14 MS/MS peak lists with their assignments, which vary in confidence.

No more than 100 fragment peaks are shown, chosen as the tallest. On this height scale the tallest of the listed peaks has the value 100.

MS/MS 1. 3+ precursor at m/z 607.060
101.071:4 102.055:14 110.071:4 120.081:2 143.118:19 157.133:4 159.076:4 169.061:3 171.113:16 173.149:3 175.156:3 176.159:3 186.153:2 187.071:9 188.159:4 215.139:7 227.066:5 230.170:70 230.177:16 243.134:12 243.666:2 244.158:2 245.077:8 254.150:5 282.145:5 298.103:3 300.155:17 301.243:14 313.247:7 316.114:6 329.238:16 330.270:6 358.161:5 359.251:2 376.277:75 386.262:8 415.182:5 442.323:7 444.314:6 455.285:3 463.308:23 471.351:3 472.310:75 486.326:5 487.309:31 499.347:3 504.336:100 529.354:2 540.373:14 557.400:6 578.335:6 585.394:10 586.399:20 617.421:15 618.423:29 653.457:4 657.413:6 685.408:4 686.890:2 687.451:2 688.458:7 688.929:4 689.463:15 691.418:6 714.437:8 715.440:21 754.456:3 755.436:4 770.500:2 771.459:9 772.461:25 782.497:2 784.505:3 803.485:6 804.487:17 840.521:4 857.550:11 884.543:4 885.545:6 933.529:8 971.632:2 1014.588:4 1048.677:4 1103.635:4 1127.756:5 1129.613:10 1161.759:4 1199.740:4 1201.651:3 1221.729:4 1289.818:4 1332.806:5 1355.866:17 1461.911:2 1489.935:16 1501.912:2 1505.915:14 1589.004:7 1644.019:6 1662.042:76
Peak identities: {"376.277": "y1 +K(+229.16)", "463.308": "y2 +S", "578.335": "y3 +D", "691.418": "y4 +L", "1048.677": "y5 +K(+229.16)", "1161.759": "y6 +L", "1289.818": "y8 +GA", "688.929": "y9++ +S", "1489.935": "y10 +L", "329.238": "b1 +(+229.16)-V", "442.323": "b2 +L", "529.354": "b3 +S", "657.413": "b5 +GA", "770.500": "b6 +L", "1127.756": "b7 +K(+229.16)", "1355.866": "b9 +LD", "359.251": "y1-NH3", "301.243": "a1", "230.170": "cleaved tag"}
Candidates:
1) (+229.16)-VLSGALK(+229.16)LDSK(+229.16) selected as M+1 (0.99)
Order not fixed by the main ion series: G4-A5

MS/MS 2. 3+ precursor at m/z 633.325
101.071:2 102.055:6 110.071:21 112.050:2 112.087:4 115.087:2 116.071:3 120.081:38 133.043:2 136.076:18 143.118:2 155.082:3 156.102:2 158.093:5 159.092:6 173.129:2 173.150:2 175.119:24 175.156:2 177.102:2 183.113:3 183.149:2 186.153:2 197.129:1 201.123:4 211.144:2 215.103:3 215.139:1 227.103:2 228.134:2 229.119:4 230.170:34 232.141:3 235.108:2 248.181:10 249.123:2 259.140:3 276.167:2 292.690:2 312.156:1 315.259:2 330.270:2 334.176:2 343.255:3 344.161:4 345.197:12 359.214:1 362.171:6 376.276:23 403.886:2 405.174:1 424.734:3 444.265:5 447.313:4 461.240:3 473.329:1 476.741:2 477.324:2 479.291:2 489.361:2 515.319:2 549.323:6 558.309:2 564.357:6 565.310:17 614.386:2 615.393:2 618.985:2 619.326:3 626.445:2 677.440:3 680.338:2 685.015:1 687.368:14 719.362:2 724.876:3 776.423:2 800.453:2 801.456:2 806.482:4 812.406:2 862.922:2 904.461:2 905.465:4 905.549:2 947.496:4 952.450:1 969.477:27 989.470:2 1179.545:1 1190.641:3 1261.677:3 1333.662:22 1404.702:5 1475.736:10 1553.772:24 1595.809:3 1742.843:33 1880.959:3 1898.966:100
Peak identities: {"175.119": "y1 +R", "276.167": "y2 +T", "565.310": "y5 +AAF", "680.338": "y6 +D", "947.496": "y9 +GPI", "1553.772": "y14", "345.197": "b1 +(+229.16)-D", "444.265": "b2 +V", "687.368": "b4 +WG", "800.453": "b5 +I", "1333.662": "b10", "1404.702": "b11 +A", "1475.736": "b12 +A", "158.093": "y1-NH3", "259.140": "y2-NH3", "405.174": "internal DAAF", "112.087": "immonium R-NH3", "120.081": "immonium F", "159.092": "immonium W", "230.170": "cleaved tag"}
Candidates:
1) (+229.16)-DVWGIEGPIDAAFTR plus a sodium ion in place of a proton (+21.982 Da), site not determined (0.90)

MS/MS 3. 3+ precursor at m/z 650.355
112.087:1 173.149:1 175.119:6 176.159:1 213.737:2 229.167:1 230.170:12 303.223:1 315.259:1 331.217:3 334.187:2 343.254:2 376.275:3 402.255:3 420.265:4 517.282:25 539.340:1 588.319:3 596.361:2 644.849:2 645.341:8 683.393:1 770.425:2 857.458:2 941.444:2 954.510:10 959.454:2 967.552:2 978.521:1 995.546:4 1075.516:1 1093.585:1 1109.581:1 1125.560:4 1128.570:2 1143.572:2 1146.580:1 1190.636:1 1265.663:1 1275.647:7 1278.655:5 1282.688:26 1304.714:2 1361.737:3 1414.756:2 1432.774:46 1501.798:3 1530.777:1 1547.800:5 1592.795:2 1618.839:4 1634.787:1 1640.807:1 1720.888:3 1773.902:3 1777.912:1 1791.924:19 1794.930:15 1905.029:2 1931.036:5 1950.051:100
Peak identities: {"376.275": "y1 +K(+229.16)", "539.340": "y2 +Y", "596.361": "y3 +G", "683.393": "y4 +S", "770.425": "y5 +S", "857.458": "y6 +S", "954.510": "y7 +P", "1304.714": "y10 +PPR", "1361.737": "y11 +G", "1432.774": "y12 +A", "1547.800": "y13 +N(+0.98)", "1618.839": "y14 +A", "331.217": "b1 +(+229.16)-T", "402.255": "b2 +A", "517.282": "b3 +N(+0.98)", "588.319": "b4 +A", "645.341": "b5 +G", "995.546": "b8 +PPR", "1093.585": "y8-NH3", "1190.636": "y9-NH3", "1414.756": "y12-H2O", "1530.777": "y13-NH3", "978.521": "b8-NH3", "303.223": "a1", "967.552": "a8", "112.087": "immonium R-NH3", "230.170": "cleaved tag"}
Candidates:
1) (+229.16)-TAN(+0.98)AGPPRPSSSGYK(+229.16) (0.99)
Order not fixed by the main ion series: P6-R8

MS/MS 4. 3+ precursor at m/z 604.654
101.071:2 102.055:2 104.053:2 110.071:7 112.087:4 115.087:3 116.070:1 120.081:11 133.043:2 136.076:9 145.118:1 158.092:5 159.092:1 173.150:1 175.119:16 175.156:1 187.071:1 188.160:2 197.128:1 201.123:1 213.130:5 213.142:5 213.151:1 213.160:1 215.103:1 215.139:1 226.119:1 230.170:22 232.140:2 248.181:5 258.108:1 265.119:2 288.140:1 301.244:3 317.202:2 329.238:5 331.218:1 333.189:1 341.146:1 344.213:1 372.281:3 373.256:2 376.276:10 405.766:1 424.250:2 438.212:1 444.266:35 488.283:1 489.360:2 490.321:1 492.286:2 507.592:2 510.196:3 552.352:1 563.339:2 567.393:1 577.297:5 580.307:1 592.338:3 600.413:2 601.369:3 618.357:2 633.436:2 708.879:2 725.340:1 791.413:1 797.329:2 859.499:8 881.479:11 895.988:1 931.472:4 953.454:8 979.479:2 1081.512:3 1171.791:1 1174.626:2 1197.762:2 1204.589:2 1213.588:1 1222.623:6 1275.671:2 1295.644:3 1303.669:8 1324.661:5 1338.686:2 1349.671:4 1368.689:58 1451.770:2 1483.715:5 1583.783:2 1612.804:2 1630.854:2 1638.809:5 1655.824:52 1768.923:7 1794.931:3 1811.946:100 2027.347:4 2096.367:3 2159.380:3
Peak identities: {"175.119": "y1 +R", "232.140": "y2 +G", "333.189": "y3 +T", "618.357": "y6 +TAL", "859.499": "y8 +QL", "1368.689": "y12", "1483.715": "y13 +D", "329.238": "b1 +(+229.16)-V", "444.266": "b2 +D", "953.454": "b6", "1081.512": "b7 +Q", "1295.644": "b9 +LT", "158.092": "y1-NH3", "979.479": "y9-NH3", "1204.589": "y11-NH3", "301.244": "a1", "563.339": "a3", "1811.946": "prec", "510.196": "internal FPQD(+21.98)", "101.071": "immonium Q", "112.087": "immonium R-NH3", "120.081": "immonium F", "230.170": "cleaved tag"}
Candidates:
1) (+229.16)-VDFPQDQLTALTGR plus a sodium ion in place of a proton (+21.982 Da), site not determined (0.90)

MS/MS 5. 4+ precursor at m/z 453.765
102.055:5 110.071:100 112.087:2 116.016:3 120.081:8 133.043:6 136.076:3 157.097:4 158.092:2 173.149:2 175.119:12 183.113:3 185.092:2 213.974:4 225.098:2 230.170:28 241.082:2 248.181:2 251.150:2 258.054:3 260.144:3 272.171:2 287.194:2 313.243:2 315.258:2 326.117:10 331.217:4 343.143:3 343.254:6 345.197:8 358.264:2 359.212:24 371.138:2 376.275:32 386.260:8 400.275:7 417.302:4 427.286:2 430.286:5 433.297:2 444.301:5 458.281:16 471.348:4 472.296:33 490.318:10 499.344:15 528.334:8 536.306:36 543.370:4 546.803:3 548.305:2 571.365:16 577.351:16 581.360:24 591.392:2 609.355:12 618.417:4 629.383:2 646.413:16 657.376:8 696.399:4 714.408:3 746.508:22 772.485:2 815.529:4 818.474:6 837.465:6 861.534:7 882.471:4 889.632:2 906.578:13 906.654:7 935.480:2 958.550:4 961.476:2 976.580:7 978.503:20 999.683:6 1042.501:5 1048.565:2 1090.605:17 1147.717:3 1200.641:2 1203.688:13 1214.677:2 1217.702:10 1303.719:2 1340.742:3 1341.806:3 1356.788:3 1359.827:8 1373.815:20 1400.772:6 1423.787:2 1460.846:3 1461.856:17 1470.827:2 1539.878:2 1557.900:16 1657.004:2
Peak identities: {"175.119": "y1 +R", "746.508": "y4 +K(+229.16)LT", "861.534": "y5 +N(+0.98)", "1090.605": "y7 +DN", "1203.688": "y8 +L", "1340.742": "y9 +H", "359.212": "b1 +(+229.16)-E", "472.296": "b2 +L", "609.355": "b3 +H", "837.465": "b5 +LD", "1423.787": "b8 +NN(+0.98)K(+229.16)", "158.092": "y1-NH3", "958.550": "y6-NH3", "331.217": "a1", "444.301": "a2", "581.360": "a3", "102.055": "immonium E", "110.071": "immonium H", "112.087": "immonium R-NH3", "230.170": "cleaved tag"}
Candidates:
1) (+229.16)-ELHLDNN(+0.98)K(+229.16)LTR (0.95)
Order not fixed by the main ion series: L9-T10

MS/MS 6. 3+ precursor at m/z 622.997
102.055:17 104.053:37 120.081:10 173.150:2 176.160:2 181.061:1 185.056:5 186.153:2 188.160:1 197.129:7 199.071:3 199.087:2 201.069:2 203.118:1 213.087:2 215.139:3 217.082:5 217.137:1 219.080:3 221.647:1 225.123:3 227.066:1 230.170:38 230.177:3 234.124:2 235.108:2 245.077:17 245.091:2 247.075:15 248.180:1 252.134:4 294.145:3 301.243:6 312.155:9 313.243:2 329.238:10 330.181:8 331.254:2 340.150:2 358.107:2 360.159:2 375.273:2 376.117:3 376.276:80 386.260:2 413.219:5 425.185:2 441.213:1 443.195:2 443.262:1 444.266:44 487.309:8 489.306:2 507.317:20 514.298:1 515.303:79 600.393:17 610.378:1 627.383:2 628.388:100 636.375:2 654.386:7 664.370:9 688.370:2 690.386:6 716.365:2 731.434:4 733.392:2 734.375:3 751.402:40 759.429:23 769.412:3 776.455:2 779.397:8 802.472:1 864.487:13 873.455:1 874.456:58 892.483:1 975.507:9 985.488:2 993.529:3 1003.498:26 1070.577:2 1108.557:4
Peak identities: {"376.276": "y1 +K(+229.16)", "507.317": "y2 +M", "654.386": "y3 +F", "751.402": "y4 +N(-17.03)", "864.487": "y5 +I", "993.529": "y6 +E", "1108.557": "y7 +D", "329.238": "b1 +(+229.16)-V", "444.266": "b2 +D", "515.303": "b3 +A", "628.388": "b4 +L", "759.429": "b5 +M", "874.456": "b6 +D", "1003.498": "b7 +E", "489.306": "y2-H2O", "636.375": "y3-H2O", "733.392": "y4-H2O", "734.375": "y4-NH3", "610.378": "b4-H2O", "985.488": "b7-H2O", "301.243": "a1", "487.309": "a3", "600.393": "a4", "731.434": "a5", "975.507": "a7", "217.082": "internal DE-CO", "219.080": "internal MD-CO", "227.066": "internal DE-H2O", "245.077": "internal DE", "245.091": "internal N(-17.03)F", "247.075": "internal MD", "340.150": "internal EIN(-17.03)", "358.107": "internal MDE-H2O", "360.159": "internal LMD", "376.117": "internal MDE", "102.055": "immonium E", "104.053": "immonium M", "120.081": "immonium F", "230.170": "cleaved tag"}
Candidates:
1) (+229.16)-VDALMDEIN(-17.03)FMK(+229.16) (0.75)
2) none of these (0.25)

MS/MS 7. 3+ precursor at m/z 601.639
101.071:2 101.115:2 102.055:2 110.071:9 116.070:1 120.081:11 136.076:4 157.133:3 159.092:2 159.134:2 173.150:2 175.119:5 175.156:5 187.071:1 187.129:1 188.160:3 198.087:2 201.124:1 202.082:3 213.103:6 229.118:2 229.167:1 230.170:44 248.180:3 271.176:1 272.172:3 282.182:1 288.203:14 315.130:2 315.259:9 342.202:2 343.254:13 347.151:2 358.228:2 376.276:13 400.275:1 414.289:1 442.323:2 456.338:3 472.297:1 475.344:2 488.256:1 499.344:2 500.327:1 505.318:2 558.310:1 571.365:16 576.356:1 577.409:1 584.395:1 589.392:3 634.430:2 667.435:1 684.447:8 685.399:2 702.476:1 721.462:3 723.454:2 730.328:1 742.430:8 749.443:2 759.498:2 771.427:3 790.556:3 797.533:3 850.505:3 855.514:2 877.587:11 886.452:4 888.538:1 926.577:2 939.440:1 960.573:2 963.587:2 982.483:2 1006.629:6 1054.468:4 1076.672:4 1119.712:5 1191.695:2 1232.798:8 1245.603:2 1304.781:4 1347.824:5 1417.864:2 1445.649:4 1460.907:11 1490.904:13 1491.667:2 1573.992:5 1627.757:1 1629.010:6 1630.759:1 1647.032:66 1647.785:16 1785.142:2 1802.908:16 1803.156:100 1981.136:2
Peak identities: {"376.276": "y1 +K(+229.16)", "505.318": "y2 +E", "749.443": "y4 +LM", "886.452": "y5 +D(+21.98)", "1245.603": "y8 +MLD", "358.228": "b1 +(+229.16)-Q", "558.310": "b3 +AE", "1054.468": "b7", "1802.908": "prec", "101.071": "immonium Q", "102.055": "immonium E", "230.170": "cleaved tag"}
Candidates:
1) (+229.16)-QAEMLDDLMEK(+229.16), carrying a sodium ion in place of a proton (+21.982 Da) at an undetermined site (0.40)
2) none of these (0.60)

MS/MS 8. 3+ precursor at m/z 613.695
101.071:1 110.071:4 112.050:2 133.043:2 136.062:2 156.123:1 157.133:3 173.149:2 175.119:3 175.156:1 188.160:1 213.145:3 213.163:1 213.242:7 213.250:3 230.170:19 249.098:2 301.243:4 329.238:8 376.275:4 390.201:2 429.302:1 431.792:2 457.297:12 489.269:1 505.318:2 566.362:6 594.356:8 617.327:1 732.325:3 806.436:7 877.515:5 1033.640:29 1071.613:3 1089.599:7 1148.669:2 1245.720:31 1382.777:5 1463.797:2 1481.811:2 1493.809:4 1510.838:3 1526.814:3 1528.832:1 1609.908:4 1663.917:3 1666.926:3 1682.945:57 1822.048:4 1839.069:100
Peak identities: {"376.275": "y1 +K(+229.16)", "505.318": "y2 +E", "431.792": "y3++ +K(+229.16)", "1033.640": "y5 +GN", "1148.669": "y6 +N(+0.98)", "1245.720": "y7 +P", "1382.777": "y8 +H", "1510.838": "y9 +Q", "329.238": "b1 +(+229.16)-V", "457.297": "b2 +Q", "594.356": "b3 +H", "806.436": "b5 +PN(+0.98)", "1463.797": "b9", "1493.809": "y9-NH3", "301.243": "a1", "429.302": "a2", "566.362": "a3", "1839.069": "prec", "101.071": "immonium Q", "110.071": "immonium H", "230.170": "cleaved tag"}
Candidates:
1) (+229.16)-VQHPN(+0.98)GNK(+229.16)EK(+229.16) (0.99)
Order not fixed by the main ion series: G6-N7

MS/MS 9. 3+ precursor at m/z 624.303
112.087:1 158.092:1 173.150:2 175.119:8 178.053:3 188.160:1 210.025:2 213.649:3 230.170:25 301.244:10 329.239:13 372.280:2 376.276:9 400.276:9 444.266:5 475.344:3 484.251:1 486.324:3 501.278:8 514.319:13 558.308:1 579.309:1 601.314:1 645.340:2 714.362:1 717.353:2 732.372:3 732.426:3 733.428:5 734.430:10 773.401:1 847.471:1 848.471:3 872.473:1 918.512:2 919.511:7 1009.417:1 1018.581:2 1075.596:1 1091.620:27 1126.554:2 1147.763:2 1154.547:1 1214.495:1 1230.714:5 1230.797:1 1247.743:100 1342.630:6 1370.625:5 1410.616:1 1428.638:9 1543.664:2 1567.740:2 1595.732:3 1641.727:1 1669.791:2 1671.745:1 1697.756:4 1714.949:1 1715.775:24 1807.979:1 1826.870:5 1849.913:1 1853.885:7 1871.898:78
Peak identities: {"175.119": "y1 +R", "501.278": "y4 +PQT", "717.353": "y6 +SE", "329.239": "b1 +(+229.16)-V", "444.266": "b2 +D", "558.308": "b3 +N", "645.340": "b4 +S", "732.372": "b5 +S", "1154.547": "b9", "1370.625": "b11 +SE", "1595.732": "b13 +PQ", "158.092": "y1-NH3", "484.251": "y4-NH3", "1009.417": "y9-NH3", "1410.616": "y13-NH3", "714.362": "b5-H2O", "301.244": "a1", "1126.554": "a9", "1342.630": "a11", "1567.740": "a13", "112.087": "immonium R-NH3", "230.170": "cleaved tag"}
Candidates:
1) (+229.16)-VDNSSLTGESEPQTR with a sodium ion in place of a proton (+21.982 Da) (unlocalised) (0.40)
2) none of these (0.60)

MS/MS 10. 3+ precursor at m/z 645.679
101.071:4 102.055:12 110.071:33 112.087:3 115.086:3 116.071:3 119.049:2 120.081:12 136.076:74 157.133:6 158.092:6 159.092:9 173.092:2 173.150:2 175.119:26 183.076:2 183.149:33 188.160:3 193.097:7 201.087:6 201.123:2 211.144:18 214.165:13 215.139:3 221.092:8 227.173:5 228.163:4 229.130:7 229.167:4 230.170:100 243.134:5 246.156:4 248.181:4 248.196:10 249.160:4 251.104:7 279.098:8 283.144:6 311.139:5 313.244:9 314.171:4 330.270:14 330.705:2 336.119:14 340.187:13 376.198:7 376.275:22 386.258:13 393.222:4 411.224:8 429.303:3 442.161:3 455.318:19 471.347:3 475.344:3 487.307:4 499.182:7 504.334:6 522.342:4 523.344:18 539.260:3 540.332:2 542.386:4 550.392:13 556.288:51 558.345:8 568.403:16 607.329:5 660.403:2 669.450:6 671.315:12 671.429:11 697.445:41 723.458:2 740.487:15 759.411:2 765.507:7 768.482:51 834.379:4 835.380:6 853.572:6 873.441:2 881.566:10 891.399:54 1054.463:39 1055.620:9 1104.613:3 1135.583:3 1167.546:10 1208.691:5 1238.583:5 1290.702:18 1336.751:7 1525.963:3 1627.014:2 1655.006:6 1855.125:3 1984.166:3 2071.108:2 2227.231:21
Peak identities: {"175.119": "y1 +R", "246.156": "y2 +A", "393.222": "y3 +F", "556.288": "y4 +Y", "671.315": "y5 +D", "834.379": "y6 +Y", "891.399": "y7 +G", "1054.463": "y8 +Y", "1167.546": "y9 +L", "1238.583": "y10 +A", "455.318": "b2 +K(+229.16)P", "228.163": "b2++", "568.403": "b3 +L", "697.445": "b4 +E", "768.482": "b5 +A", "881.566": "b6 +L", "158.092": "y1-NH3", "229.130": "y2-NH3", "376.198": "y3-NH3", "539.260": "y4-NH3", "550.392": "b3-H2O", "330.270": "a1", "669.450": "a4", "740.487": "a5", "853.572": "a6", "173.092": "internal EA-CO", "183.076": "internal EA-H2O", "183.149": "internal PL-CO", "193.097": "internal YG-CO", "201.087": "internal EA", "211.144": "internal PL", "215.139": "internal LE-CO", "221.092": "internal YG", "243.134": "internal LE", "251.104": "internal YD-CO", "279.098": "internal YD", "283.144": "internal YF-CO", "311.139": "internal YF", "314.171": "internal LEA", "336.119": "internal GYD", "340.187": "internal PLE", "411.224": "internal PLEA", "442.161": "internal YDY", "499.182": "internal YGYD", "102.055": "immonium E", "112.087": "immonium R-NH3", "120.081": "immonium F", "136.076": "immonium Y", "230.170": "cleaved tag"}
Candidates:
1) K(+229.16)PLEALYGYDYFAR (0.99)
Order not fixed by the main ion series: K1-P2

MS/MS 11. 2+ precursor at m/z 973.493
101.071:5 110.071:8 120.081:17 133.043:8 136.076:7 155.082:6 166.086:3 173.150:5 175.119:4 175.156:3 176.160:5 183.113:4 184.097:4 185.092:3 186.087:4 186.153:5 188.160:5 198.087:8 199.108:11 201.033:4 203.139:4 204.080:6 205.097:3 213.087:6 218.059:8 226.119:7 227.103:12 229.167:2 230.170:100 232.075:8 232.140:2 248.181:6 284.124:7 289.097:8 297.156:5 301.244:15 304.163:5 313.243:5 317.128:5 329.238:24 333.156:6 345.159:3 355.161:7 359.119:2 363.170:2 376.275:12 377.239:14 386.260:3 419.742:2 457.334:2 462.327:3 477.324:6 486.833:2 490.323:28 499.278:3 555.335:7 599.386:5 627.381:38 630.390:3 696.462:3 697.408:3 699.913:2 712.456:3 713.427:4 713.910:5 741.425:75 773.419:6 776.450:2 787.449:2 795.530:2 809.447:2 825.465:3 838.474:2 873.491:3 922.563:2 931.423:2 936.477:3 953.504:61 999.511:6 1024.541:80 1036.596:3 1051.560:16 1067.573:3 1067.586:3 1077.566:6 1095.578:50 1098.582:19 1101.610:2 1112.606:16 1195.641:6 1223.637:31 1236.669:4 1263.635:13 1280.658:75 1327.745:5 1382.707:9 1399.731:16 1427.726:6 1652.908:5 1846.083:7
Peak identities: {"203.139": "y2 +AL", "363.170": "y3 +C(+57.02)", "377.239": "b1 +(+229.16)-F", "490.323": "b2 +L", "627.381": "b3 +H", "741.425": "b4 +N", "838.474": "b5 +P", "953.504": "b6 +D", "1024.541": "b7 +A", "1095.578": "b8 +A", "1223.637": "b9 +Q", "1280.658": "b10 +G", "1427.726": "b11 +F", "345.159": "y3-H2O", "936.477": "b6-NH3", "1077.566": "b8-H2O", "1263.635": "b10-NH3", "462.327": "a2", "599.386": "a3", "713.427": "a4", "1067.586": "a8", "1195.641": "a9", "1399.731": "a11", "185.092": "internal PD-CO", "186.087": "internal QG", "204.080": "internal C(+57.02)A-CO", "205.097": "internal GF", "213.087": "internal PD", "218.059": "internal GC(+57.02)", "232.075": "internal C(+57.02)A", "284.124": "internal PDA", "289.097": "internal GC(+57.02)A", "304.163": "internal GFV", "317.128": "internal VGC(+57.02)", "333.156": "internal QGF", "355.161": "internal PDAA", "101.071": "immonium Q", "110.071": "immonium H", "120.081": "immonium F", "133.043": "immonium C(cam)", "230.170": "cleaved tag"}
Candidates:
1) (+229.16)-FLHNPDAAQGFVGC(+57.02)AL (0.99)
Order not fixed by the main ion series: V12-G13, A15-L16

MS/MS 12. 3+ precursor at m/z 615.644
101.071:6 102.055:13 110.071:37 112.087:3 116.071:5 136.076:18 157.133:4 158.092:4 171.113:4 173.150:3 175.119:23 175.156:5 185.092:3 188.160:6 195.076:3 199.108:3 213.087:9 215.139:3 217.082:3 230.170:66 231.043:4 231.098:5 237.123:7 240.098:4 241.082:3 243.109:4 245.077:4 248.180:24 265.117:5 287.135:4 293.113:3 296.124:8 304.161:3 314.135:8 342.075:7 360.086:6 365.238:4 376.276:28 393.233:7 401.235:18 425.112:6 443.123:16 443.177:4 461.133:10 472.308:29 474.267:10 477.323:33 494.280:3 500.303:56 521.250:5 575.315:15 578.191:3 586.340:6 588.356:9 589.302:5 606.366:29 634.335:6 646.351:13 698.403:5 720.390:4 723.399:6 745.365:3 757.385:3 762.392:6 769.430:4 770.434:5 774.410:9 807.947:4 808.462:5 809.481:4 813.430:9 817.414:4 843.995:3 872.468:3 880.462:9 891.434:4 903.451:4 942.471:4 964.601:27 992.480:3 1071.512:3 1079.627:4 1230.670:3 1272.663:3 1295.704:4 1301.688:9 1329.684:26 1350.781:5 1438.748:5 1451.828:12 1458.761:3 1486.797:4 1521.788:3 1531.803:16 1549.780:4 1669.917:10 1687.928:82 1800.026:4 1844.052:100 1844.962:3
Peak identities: {"175.119": "y1 +R", "304.161": "y2 +E", "474.267": "y4 +GL", "575.315": "y5 +T", "646.351": "y6 +A", "774.410": "y7 +Q", "903.451": "y8 +E", "401.235": "b3 +(+229.16)-GGG", "500.303": "b4 +V", "698.403": "b6 +PT", "813.430": "b7 +D", "942.471": "b8 +E", "1071.512": "b9 +E", "158.092": "y1-NH3", "287.135": "y2-NH3", "757.385": "y7-NH3", "472.308": "a4", "101.071": "immonium Q", "102.055": "immonium E", "112.087": "immonium R-NH3", "230.170": "cleaved tag"}
Candidates:
1) (+229.16)-GGGVPTDEEQATGLER (0.99)
Order not fixed by the main ion series: G1-G3, P5-T6, G13-L14

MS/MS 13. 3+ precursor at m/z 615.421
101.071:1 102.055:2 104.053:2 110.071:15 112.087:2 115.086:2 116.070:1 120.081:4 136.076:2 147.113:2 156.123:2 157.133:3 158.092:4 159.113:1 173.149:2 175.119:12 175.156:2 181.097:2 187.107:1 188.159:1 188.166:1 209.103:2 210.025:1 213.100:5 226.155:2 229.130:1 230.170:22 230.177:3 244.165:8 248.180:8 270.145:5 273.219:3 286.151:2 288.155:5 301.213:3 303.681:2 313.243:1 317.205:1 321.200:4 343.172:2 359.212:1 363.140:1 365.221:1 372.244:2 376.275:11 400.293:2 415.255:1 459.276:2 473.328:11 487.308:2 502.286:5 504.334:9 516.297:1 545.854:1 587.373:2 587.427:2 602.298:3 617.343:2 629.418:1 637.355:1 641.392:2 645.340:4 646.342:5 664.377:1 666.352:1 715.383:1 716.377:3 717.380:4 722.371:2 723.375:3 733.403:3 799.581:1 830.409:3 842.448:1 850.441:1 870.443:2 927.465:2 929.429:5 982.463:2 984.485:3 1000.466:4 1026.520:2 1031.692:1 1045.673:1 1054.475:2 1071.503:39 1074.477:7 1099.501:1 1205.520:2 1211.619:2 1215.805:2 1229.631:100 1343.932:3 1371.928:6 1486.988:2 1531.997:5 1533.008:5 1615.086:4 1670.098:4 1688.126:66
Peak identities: {"376.275": "y1 +K(+229.16)", "473.328": "y2 +P", "1045.673": "y5 +SQK(+229.16)", "629.418": "y7++ +LV", "587.427": "b1 +(+229.16)-K(+229.16)", "799.581": "b3 +LV", "400.293": "b3++", "1371.928": "b6 +SQK(+229.16)", "1343.932": "a6", "101.071": "immonium Q", "230.170": "cleaved tag"}
Candidates:
1) (+229.16)-K(+229.16)LVSQK(+229.16)PK(+229.16) (0.25)
2) none of these (0.75)

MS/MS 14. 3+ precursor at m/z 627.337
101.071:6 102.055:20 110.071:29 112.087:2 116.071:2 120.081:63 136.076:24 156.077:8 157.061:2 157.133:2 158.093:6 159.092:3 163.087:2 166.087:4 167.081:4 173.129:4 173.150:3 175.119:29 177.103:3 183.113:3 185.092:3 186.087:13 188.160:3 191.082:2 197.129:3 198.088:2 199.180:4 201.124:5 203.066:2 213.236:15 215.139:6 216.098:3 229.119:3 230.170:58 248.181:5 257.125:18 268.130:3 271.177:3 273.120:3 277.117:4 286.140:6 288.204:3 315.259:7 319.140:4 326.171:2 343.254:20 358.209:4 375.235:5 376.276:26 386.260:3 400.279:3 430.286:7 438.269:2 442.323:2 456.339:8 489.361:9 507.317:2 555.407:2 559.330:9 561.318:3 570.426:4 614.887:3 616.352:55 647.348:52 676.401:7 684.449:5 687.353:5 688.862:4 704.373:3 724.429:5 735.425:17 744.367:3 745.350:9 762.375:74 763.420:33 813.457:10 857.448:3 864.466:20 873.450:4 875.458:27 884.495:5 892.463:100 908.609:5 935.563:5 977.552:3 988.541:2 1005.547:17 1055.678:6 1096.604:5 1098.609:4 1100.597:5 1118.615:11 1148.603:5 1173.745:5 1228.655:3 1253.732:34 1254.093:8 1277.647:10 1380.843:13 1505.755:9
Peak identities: {"175.119": "y1 +R", "288.204": "y2 +I", "375.235": "y3 +S", "647.348": "y6 +SGQ", "762.375": "y7 +N(+0.98)", "875.458": "y8 +L", "988.541": "y9 +L", "343.254": "b1 +(+229.16)-I", "430.286": "b2 +S", "559.330": "b3 +E", "616.352": "b4 +G", "763.420": "b5 +F", "892.463": "b6 +E", "1005.547": "b7 +L", "158.093": "y1-NH3", "271.177": "y2-NH3", "358.209": "y3-NH3", "744.367": "y7-H2O", "745.350": "y7-NH3", "857.448": "y8-H2O", "315.259": "a1", "735.425": "a5", "864.466": "a6", "977.552": "a7", "173.129": "internal SI-CO", "183.113": "internal SI-H2O", "186.087": "internal GQ", "198.088": "internal QS-H2O", "201.124": "internal SI", "203.066": "internal N(+0.98)S", "216.098": "internal QS", "229.119": "internal LN(+0.98)", "273.120": "internal SGQ", "277.117": "internal FE", "101.071": "immonium Q", "102.055": "immonium E", "112.087": "immonium R-NH3", "120.081": "immonium F", "230.170": "cleaved tag"}
Candidates:
1) (+229.16)-ISEGFELLN(+0.98)SGQSIR (0.99)
Order not fixed by the main ion series: S10-Q12

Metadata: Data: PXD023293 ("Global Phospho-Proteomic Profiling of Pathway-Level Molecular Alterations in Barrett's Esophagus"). Organism: Homo sapiens. Enzyme used for proteolysis: trypsin. The instrument used was Q Exactive HF-X. Note that fragments of known charge are reported as if singly charged.